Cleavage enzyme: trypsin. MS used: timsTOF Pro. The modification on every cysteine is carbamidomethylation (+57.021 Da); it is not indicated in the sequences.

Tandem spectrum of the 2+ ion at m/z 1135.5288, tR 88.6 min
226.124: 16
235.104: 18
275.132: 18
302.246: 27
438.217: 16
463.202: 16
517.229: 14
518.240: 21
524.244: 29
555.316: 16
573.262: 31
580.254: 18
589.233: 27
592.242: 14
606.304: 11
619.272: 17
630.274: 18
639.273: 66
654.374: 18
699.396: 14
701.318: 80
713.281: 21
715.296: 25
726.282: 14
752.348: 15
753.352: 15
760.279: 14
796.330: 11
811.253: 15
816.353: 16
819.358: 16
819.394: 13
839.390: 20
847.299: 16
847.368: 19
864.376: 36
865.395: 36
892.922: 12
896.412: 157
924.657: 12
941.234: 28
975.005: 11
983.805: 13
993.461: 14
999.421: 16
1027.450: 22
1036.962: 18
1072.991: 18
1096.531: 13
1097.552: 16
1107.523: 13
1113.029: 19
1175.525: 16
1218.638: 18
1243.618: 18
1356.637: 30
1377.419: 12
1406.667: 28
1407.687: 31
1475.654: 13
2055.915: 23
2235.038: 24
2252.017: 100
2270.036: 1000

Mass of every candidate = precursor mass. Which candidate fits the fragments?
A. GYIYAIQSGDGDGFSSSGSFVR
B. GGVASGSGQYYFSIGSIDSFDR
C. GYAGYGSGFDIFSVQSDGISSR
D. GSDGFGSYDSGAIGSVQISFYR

Pick B, GGVASGSGQYYFSIGSIDSFDR. Matched b and y fragment ions: 1 for A, 13 for B, 1 for C and 0 for D.

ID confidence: 99%
Marked peaks: 524.244 y4, 573.262 b8, 639.273 y5, 701.318 b9, 752.348 y6, 839.390 y7, 847.368 b10-NH3, 864.376 b10, 896.412 y8, 993.461 y18^2, 1027.450 b11, 1096.531 y10, 1243.618 y11, 1356.637 b14-H2O, 1406.667 y12, 2270.036 precursor